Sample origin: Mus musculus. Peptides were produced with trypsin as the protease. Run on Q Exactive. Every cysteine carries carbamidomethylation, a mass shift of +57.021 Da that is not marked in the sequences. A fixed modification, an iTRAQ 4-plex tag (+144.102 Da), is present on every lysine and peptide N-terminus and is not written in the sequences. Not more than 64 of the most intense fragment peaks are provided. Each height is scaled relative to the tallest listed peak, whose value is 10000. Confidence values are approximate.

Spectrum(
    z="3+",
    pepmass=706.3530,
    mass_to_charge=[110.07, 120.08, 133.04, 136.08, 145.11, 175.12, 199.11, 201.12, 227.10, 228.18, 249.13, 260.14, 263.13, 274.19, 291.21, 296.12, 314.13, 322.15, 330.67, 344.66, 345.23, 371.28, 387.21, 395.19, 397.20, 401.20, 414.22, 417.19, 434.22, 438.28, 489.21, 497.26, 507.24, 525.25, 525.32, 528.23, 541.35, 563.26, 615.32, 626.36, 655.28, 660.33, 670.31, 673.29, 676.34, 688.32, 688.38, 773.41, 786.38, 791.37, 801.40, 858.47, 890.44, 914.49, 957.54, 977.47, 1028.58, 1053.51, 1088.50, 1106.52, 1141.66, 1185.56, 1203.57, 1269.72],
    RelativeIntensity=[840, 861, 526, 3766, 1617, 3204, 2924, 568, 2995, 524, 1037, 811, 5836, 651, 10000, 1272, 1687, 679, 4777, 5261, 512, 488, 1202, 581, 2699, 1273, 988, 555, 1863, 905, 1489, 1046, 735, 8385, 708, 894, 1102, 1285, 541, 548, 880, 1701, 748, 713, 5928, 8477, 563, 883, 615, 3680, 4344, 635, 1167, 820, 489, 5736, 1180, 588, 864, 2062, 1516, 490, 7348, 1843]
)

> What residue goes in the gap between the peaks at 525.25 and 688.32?
The spacing comes out at 163.07. That corresponds to tyrosine (Y), residue mass 163.06.

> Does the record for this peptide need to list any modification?
None to report.

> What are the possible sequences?
DHQYLIPESVDLECVR [99%]

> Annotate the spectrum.
110.07: H immonium, 133.04: C(cam) immonium, 136.08: Y immonium, 145.11: intact tag, 175.12: y1, 199.11: int. PE-CO, 227.10: int. PE, 260.14: b1, 263.13: b3^2+, 274.19: y2, 296.12: int. PES-H2O, 314.13: int. PES, 344.66: b4^2+, 397.20: b2, 401.20: b5^2+, 417.19: y3-NH3, 434.22: y3, 497.26: a3, 507.24: b3-H2O, 525.25: b3, 528.23: int. PESVD, 563.26: y4, 660.33: a4, 670.31: b4-H2O, 676.34: y5, 688.32: b4, 773.41: a5, 791.37: y6, 801.40: b5, 890.44: y7, 914.49: b6, 977.47: y8, 1088.50: y9-H2O, 1106.52: y9, 1185.56: y10-H2O, 1203.57: y10

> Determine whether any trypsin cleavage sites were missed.
Zero.

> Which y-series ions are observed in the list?
y1, y2, y3, y4, y5, y6, y7, y8, y9 and y10.

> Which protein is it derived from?
Serine/threonine/tyrosine interacting-like 1 (Styxl1, Q9DAR2), residues 57 to 72.